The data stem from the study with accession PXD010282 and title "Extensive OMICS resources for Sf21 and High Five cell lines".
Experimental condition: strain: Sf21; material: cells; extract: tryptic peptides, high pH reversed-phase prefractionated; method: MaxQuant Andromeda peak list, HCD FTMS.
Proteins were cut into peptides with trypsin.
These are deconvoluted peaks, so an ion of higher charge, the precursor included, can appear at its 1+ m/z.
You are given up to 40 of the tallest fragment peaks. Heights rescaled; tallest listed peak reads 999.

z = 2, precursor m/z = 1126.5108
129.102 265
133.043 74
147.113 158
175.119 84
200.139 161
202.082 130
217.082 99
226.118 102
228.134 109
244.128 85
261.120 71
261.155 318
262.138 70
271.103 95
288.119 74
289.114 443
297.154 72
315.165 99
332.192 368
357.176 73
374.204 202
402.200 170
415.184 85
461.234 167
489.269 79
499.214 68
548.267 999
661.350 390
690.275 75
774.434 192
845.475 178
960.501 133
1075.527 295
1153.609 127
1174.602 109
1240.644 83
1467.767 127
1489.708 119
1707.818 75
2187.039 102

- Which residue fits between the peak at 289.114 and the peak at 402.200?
  The gap comes to 113.086. The residue that fits is leucine or isoleucine (L/I), residue mass 113.084.

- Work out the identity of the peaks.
  147.113 is y1, 261.155 is y2, 332.192 is y3, 461.234 is y4, 548.267 is y5, 661.350 is y6, 774.434 is y7, 845.475 is y8, 960.501 is y9, 1075.527 is y10, 1174.602 is y11, 1489.708 is y14, 289.114 is b3, 402.200 is b4, 129.102 is y1-H2O, 244.128 is y2-NH3, 315.165 is y3-NH3, 271.103 is b3-H2O, 499.214 is b5-NH3, 261.120 is a3, 374.204 is a4, 200.139 is internal NI-CO, 202.082 is internal SN, 217.082 is internal SE, 228.134 is internal NI, 288.119 is internal SEA, 415.184 is internal DDAL, 133.043 is immonium C(cam)

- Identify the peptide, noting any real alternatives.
  1) SSNINSC[Carbamidomethyl]SNNVDDALISEANK (prob. 99%)

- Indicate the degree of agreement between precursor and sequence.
  Calculated m/z 1126.5084 implies an error of +2.1 ppm.

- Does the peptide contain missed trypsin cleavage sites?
  The peptide contains none.

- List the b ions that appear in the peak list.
  b3 and b4.

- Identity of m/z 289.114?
  Ion b3 is the peak at m/z 289.114: the first 3 residues (SSN), charge 1+.